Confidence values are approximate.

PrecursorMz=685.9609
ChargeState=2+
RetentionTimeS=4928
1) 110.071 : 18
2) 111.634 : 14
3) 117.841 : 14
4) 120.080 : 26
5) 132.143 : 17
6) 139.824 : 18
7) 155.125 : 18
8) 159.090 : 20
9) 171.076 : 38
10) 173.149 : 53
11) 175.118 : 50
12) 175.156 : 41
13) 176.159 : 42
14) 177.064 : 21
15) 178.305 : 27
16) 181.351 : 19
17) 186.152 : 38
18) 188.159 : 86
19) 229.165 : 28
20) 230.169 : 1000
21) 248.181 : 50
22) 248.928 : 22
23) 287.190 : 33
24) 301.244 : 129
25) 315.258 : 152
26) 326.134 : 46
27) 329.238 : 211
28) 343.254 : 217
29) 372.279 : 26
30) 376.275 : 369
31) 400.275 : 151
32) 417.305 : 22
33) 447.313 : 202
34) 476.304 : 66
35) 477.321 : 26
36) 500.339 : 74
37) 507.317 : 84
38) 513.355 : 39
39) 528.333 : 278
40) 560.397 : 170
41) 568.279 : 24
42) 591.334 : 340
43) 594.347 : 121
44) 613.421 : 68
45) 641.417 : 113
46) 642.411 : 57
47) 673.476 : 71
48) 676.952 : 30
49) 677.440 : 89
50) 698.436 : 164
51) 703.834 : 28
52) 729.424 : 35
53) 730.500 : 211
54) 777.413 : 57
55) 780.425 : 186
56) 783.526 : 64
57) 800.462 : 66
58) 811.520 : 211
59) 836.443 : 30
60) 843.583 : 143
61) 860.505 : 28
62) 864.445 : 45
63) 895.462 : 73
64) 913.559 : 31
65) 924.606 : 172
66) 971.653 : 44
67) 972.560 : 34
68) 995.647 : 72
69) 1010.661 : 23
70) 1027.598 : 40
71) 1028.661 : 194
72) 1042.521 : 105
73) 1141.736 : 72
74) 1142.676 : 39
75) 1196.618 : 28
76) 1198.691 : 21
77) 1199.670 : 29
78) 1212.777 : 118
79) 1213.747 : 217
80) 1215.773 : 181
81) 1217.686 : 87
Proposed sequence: (tmt)-LGQLGLLAK(tmt)
Estimated confidence: 0.99
Modifications: a TMT 6/10/11-plex tag on the N-terminus and a TMT 6/10/11-plex tag on K9 | Chemical formula: C58[13C]8H117N13[15N]2O15 | Theoretical neutral mass: 1369.9063 Da | Neutral mass: 1369.907 Da
Annotated peaks: 230.169 (tag ion), 315.258 (a1), 343.254 (b1), 372.279 (a2), 376.275 (y1), 400.275 (b2), 447.313 (y2), 500.339 (a3), 528.333 (b3), 560.397 (y3), 613.421 (a4), 641.417 (b4), 673.476 (y4), 676.952 (precursor-18^2), 677.440 (precursor-17^2), 698.436 (b5), 730.500 (y5), 783.526 (a6), 811.520 (b6), 843.583 (y6), 924.606 (b7), 971.653 (y7), 995.647 (b8), 1028.661 (y8)
Further peaks fit a co-eluting peptide: (tmt)-VFDWSMK(tmt), charge 2, m/z 685.88; its peaks: 476.304 (b2), 507.317 (y2), 591.334 (b3), 594.347 (y3), 777.413 (b4), 780.425 (y4), 864.445 (b5), 1042.521 (y6)

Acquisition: Organisms in this study: Homo sapiens and Mus musculus. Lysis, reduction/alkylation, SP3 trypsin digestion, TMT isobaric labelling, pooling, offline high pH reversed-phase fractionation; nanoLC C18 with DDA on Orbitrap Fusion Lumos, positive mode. Conditions of this sample: method: TMT isobaric labelling, high pH reversed-phase fractionation, nanoLC-MS/MS DDA; fraction: fraction 7. Proteolytic enzyme: trypsin. Tandem mass spectra were obtained by HCD.